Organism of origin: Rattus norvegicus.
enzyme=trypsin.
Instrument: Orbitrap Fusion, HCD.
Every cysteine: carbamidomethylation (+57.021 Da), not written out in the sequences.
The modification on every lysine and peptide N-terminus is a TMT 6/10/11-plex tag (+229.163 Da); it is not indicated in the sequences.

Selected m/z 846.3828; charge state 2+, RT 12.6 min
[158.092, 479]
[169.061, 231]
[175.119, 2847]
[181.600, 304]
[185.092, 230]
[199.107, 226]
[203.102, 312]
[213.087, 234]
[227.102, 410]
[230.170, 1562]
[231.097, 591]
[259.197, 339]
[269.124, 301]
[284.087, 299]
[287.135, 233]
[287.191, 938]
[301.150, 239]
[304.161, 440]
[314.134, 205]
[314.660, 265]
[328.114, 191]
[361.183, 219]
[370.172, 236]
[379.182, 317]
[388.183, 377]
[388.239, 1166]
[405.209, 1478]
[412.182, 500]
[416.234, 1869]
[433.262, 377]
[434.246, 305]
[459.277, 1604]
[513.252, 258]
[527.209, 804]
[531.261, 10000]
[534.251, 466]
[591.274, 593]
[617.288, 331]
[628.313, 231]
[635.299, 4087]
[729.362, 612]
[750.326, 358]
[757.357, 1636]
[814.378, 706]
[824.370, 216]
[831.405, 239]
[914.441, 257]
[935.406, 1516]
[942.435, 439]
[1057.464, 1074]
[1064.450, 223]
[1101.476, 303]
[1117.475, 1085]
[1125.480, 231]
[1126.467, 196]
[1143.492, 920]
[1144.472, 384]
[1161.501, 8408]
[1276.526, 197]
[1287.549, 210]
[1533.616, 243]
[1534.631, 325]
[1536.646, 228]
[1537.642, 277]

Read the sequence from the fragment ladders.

The precursor at m/z 846.3828 with charge 2+ has a neutral mass of 1690.751 Da.

y-ion series, C-terminus onward, starting at 19.018 (water plus a proton):
y1 175.119: +156.101 = R
y2 304.161: +129.042 = E
y3 405.209: +101.048 = T
y4 534.251: +129.042 = E
y5 635.299: +101.048 = T
y6 750.326: +115.027 = D
y8 935.406: +185.080 = possibly A + N, or G + Q (order not shown)
y9 1064.450: +129.044 = E
y10 1161.501: +97.051 = P
y11 1276.526: +115.025 = D
What is left from the last y ion to MH+: 415.23 = possibly W, or A + D, or E + G, after taking off the terminal +229.16 (order not shown)

b ladder, read from the N-terminal end, beginning with a proton (1.007):
b1 287.191: +286.184 = G with the terminal +229.16
b2 416.234: +129.043 = E
b3 531.261: +115.027 = D
b4 628.313: +97.052 = P
b5 757.357: +129.044 = E
b6 814.378: +57.021 = G
b7 942.435: +128.057 = Q
b8 1057.464: +115.029 = D
b10 1287.549: +230.085 = possibly E + T (order not shown)
From the final b ion to the whole peptide (MH+ minus water): 386.20 = unidentified residues

The peptide matched here is GEDPEGQDTETER; its mass is calculated as 1690.748 Da.

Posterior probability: 99%
Marked peaks:
y1-NH3: 158.092
y1: 175.119
int(DP-CO): 185.092
int(PE-CO): 199.107
int(TE-CO): 203.102
int(DP): 213.087
int(PE): 227.102
cleaved tag: 230.170
int(TE): 231.097
a1: 259.197
y2-NH3: 287.135
b1: 287.191
y2: 304.161
y3-NH3: 388.183
a2: 388.239
y3: 405.209
int(PEGQ): 412.182
b2: 416.234
b3-H2O: 513.252
int(PEGQD): 527.209
b3: 531.261
y4: 534.251
y5-H2O: 617.288
b4: 628.313
y5: 635.299
a5: 729.362
y6: 750.326
b5: 757.357
b6: 814.378
a7: 914.441
y8: 935.406
b7: 942.435
b8: 1057.464
y9: 1064.450
y10-H2O: 1143.492
y10-NH3: 1144.472
y10: 1161.501
y11: 1276.526
b10: 1287.549